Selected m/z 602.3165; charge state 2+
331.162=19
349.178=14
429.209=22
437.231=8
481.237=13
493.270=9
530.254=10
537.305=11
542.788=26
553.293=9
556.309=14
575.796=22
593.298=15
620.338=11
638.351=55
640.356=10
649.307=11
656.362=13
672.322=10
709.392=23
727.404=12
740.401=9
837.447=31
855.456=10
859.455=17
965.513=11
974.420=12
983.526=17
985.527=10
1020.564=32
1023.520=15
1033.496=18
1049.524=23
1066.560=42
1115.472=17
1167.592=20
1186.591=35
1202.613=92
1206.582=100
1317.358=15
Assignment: ESKPLTAQQTT
P(correct): 0.99
Calculated monoisotopic mass: 1202.6143 Da; Precursor error: +3.5 ppm; Share of listed intensity explained: 42%; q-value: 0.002; Taxon: Homo sapiens; Measured neutral mass: 1202.618 Da; Cleavage: one end was not made by the enzyme; Residues whose order the peaks leave open: E1-K3, P4-L5
Peak identities: 331.16 (y3-H2O) | 349.18 (y3) | 429.21 (internal TAQQ) | 530.25 (y5-H2O) | 537.31 (b5-H2O) | 542.79 (b10++) | 593.30 (p-H2O++) | 638.35 (b6-H2O) | 649.31 (y6) | 656.36 (b6) | 709.39 (b7-H2O) | 727.40 (b7) | 837.45 (b8-H2O) | 855.46 (b8) | 859.46 (y8) | 965.51 (b9-H2O) | 983.53 (b9) | 1066.56 (b10-H2O)

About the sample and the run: In terms of species, the sample is from Homo sapiens. The peptides come from proteins digested with trypsin. For these measurements the instrument was maXis.